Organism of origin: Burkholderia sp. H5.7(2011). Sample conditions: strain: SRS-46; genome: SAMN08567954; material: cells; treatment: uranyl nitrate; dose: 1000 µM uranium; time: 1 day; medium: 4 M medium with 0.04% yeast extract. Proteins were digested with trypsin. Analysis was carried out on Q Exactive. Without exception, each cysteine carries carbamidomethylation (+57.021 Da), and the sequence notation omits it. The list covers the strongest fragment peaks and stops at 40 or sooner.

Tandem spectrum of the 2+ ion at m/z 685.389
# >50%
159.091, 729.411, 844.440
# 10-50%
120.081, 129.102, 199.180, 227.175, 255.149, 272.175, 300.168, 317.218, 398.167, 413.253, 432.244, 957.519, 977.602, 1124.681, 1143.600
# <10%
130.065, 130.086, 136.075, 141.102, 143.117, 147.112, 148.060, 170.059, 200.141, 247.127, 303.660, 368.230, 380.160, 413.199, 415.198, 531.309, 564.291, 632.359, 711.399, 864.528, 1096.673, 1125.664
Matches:
- LLWLDPTVDGLK (prob. 0.99)
Modifications: none
Calculated mass: 1368.7653 Da
Bonds covered: 9 of 11
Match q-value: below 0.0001
Precursor neutral mass: 1368.763 Da
Residues whose order the peaks leave open: G10-L11
Identified fragments:
147.112,y1
317.218,y3
432.244,y4
531.309,y5
632.359,y6
729.411,y7
844.440,y8
957.519,y9
1143.600,y10
227.175,b2
413.253,b3
129.102,y1-H2O
130.086,y1-NH3
711.399,y7-H2O
199.180,a2
272.175,internal LW-CO
300.168,internal LW
413.199,internal DPTV
415.198,internal WLD
159.091,immonium W